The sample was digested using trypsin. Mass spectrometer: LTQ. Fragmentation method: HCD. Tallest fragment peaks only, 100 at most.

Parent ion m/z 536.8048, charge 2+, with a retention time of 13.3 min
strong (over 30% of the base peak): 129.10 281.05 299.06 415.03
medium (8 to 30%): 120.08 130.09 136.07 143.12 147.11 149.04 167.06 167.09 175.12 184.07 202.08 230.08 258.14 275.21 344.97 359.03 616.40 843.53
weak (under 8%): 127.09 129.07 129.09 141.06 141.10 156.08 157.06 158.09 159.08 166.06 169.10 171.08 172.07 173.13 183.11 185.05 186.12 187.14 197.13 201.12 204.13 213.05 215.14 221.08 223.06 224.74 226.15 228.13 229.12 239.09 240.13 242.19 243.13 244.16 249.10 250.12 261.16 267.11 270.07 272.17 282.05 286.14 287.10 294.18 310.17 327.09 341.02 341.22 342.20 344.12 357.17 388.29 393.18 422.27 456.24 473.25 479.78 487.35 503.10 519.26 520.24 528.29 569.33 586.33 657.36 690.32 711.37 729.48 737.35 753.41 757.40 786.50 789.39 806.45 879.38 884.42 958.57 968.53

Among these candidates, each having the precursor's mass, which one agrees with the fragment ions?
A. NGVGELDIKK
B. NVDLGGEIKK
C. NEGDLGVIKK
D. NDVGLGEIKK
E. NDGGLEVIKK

E.

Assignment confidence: 99%
Matched peaks: 147.11 y1; 275.21 y2; 388.29 y3; 487.35 y4; 616.40 y5; 729.48 y6; 786.50 y7; 843.53 y8; 422.27 y8²⁺; 479.78 y9²⁺; 230.08 b2; 287.10 b3; 344.12 b4; 129.10 y1-H2O; 130.09 y1-NH3; 213.05 b2-NH3; 270.07 b3-NH3; 327.09 b4-NH3; 202.08 a2; 528.29 parent-NH3²⁺; 228.13 internal GGL; 342.20 internal LEV; 357.17 internal GGLE